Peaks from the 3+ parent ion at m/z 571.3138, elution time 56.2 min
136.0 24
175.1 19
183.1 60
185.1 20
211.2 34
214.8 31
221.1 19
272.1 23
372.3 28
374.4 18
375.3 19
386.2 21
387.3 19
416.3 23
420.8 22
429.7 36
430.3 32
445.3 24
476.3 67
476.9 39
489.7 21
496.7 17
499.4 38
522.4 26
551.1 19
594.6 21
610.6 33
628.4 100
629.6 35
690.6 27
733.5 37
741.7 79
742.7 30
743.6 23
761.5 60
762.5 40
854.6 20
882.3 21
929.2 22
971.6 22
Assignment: AGRGFGGSAPILEINPR
Match confidence: 99%
PTMs: none
Elemental formula: C75H122N24O22
Cleavages seen: 9 of 16
Species: Methylorubrum extorquens
Order taken from the database: A1-S8
Matched peaks: 175.1: y1 | 272.1: y2 | 372.3: b9-H2O++ | 386.2: y3 | 420.8: b10-H2O++ | 429.7: b10++ | 476.3: y8++ | 499.4: y4 | 628.4: y5 | 629.6: y5 isotope | 690.6: b8 | 741.7: y6 | 742.7: y6 isotope | 761.5: b9 | 854.6: y7 | 971.6: b11

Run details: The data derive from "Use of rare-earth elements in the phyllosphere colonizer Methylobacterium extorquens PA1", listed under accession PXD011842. The sample derives from Methylorubrum extorquens PA1. Conditions of this sample: strain: PA1; material: bacterial cells. For digestion, trypsin was used. Data were collected with HCD fragmentation on Orbitrap Fusion. Low-resolution MS/MS; allow 0.5 m/z on fragment masses.